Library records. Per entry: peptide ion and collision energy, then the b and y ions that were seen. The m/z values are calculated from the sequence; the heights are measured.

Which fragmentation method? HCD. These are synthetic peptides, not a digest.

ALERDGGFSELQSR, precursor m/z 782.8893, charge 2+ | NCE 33
175.12 49 y1
185.13 34 b2
262.15 21 y2
314.17 2 b3
390.21 16 y3
467.22 5 b9++
470.27 22 b4
503.29 64 y4
531.75 9 b10++
585.30 76 b5
588.29 1 b11++
626.31 83 y11++
632.34 10 y5
642.32 2 b6
652.32 2 b12++
690.83 10 y12++
699.34 6 b7
719.37 33 y6
747.37 6 y13++
846.41 17 b8
866.44 14 y7
923.46 17 y8
933.44 16 b9
980.48 100 y9
1062.49 78 b10
1095.51 55 y10
1175.57 30 b11
1303.63 19 b12
1390.66 12 b13

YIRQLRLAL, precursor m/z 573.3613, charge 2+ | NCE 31
132.10 28 y1
203.14 38 y2
277.15 27 b2
415.75 100 b6++
433.26 25 b3
435.29 24 y7++
472.30 14 b7++
507.81 48 b8++
585.41 21 y5
713.47 70 y6

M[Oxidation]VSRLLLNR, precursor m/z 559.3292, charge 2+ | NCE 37
175.12 100 y1
289.16 8 y2
402.25 25 y3
436.28 17 y7++
485.81 33 y8++
515.33 42 y4
628.41 42 y5
716.41 8 b6
829.50 8 b7

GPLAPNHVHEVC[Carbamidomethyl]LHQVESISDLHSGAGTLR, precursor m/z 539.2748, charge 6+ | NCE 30
155.08 31 b2
175.12 8 y1
268.17 22 b3
288.20 6 y2
339.20 15 b4
371.86 1 y11+++
389.25 2 y3
399.71 35 y8++
446.27 9 y4
456.26 28 y9++
462.25 4 b9++
513.77 15 y10++
517.31 5 y5
521.26 5 b14+++
526.77 2 b10++
557.29 100 y11++
563.95 13 b15+++
574.33 26 y6
596.97 7 b16+++
613.83 8 y12++
639.98 12 b17+++
656.32 7 b12++
657.34 14 y13++
661.36 67 y7
669.00 8 b18+++
712.86 7 b13++
721.87 7 y14++
770.05 2 y21+++
771.40 4 y15++
781.39 5 b14++
798.42 16 y8
815.74 5 y22+++
845.42 4 b15++
1002.99 1 b18++
1113.56 2 y11

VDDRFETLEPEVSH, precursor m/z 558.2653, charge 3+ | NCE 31
156.08 19 y1
215.10 4 b2
243.11 33 y2
284.64 61 y5++
342.18 16 y3
381.67 2 b6++
432.20 6 b7++
471.22 12 y4
486.23 2 b4
488.74 2 b8++
568.27 100 y5
633.30 3 b5
697.32 8 y6
729.85 4 y12++
762.34 16 b6
787.36 8 y13++
863.39 38 b7
976.47 22 b8
1105.52 18 b9

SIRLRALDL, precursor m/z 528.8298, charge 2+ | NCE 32
132.10 5 y1
201.12 6 b2
247.13 10 y2
313.71 6 b5++
349.23 3 b6++
357.22 3 b3
405.77 7 b7++
428.77 2 y7++
463.28 100 b8++
485.31 2 y8++
587.35 4 y5
700.44 8 y6

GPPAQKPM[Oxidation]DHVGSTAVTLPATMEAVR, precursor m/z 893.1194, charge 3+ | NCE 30
155.08 15 b2
175.12 2 y1
323.17 5 b4
437.73 5 y8++
451.23 10 b5
538.25 2 b10++
579.32 5 b6
587.79 5 b11++
616.30 5 b12++
745.86 15 b15++
795.39 15 b16++
845.91 10 b17++
874.45 100 y8
902.46 15 b18++
987.53 15 y9
1050.02 5 y20++
1088.58 32 y10
1102.55 5 b22++
1114.06 5 y21++
1187.65 22 y11
1258.68 10 y12
1262.14 15 y24++
1503.78 8 y15

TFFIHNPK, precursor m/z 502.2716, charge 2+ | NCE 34
147.11 43 y1
244.17 22 y2
249.12 62 b2
358.21 35 y3
378.21 20 y6++
396.19 12 b3
451.75 16 y7++
495.27 53 y4
608.35 36 y5
755.42 100 y6
902.49 10 y7